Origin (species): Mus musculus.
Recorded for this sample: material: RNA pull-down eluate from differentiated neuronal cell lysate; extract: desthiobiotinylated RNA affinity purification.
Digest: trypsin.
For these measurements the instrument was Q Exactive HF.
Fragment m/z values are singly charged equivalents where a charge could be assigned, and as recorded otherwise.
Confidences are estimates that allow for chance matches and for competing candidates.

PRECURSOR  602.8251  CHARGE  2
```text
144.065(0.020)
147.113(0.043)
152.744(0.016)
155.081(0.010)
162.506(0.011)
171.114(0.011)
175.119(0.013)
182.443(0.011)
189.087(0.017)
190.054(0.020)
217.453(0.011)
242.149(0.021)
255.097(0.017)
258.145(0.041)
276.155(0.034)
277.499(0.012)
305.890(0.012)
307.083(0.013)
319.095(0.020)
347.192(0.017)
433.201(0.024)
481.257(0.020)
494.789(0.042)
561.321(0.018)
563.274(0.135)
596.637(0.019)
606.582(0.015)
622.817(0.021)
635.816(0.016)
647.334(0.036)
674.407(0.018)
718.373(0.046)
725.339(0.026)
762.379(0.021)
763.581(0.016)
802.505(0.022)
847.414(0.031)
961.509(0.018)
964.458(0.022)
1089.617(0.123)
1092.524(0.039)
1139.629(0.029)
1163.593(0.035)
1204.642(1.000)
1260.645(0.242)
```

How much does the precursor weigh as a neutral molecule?
M = (m/z − 1.00728) × 2 = 1203.636 Da.

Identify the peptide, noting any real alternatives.
- DTGEKLTIAEK	almost certain, 99%

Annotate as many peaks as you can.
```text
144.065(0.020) unknown
147.113(0.043) y1
152.744(0.016) unknown
155.081(0.010) unknown
162.506(0.011) unknown
171.114(0.011) unknown
175.119(0.013) unknown
182.443(0.011) unknown
189.087(0.017) a2
190.054(0.020) unknown
217.453(0.011) unknown
242.149(0.021) unknown
255.097(0.017) unknown
258.145(0.041) y2-H2O
276.155(0.034) y2
277.499(0.012) unknown
305.890(0.012) unknown
307.083(0.013) unknown
319.095(0.020) unknown
347.192(0.017) y3
433.201(0.024) unknown
481.257(0.020) unknown
494.789(0.042) y9 2+
561.321(0.018) y5
563.274(0.135) unknown
596.637(0.019) unknown
606.582(0.015) unknown
622.817(0.021) unknown
635.816(0.016) unknown
647.334(0.036) unknown
674.407(0.018) y6
718.373(0.046) unknown
725.339(0.026) unknown
762.379(0.021) unknown
763.581(0.016) unknown
802.505(0.022) y7
847.414(0.031) unknown
961.509(0.018) unknown
964.458(0.022) unknown
1089.617(0.123) y10
1092.524(0.039) unknown
1139.629(0.029) unknown
1163.593(0.035) unknown
1204.642(1.000) precursor
1260.645(0.242) unknown
```

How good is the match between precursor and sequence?
The theoretical value, m/z 602.8246, yields a relative error of +0.8 ppm.

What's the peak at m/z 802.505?
The signal at m/z 802.505 corresponds to y7, namely the last 7 residues (KLTIAEK), charge 1+.

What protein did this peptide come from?
Bifunctional glutamate/proline--tRNA ligase (Eprs1, Q8CGC7), residues 1385 to 1395.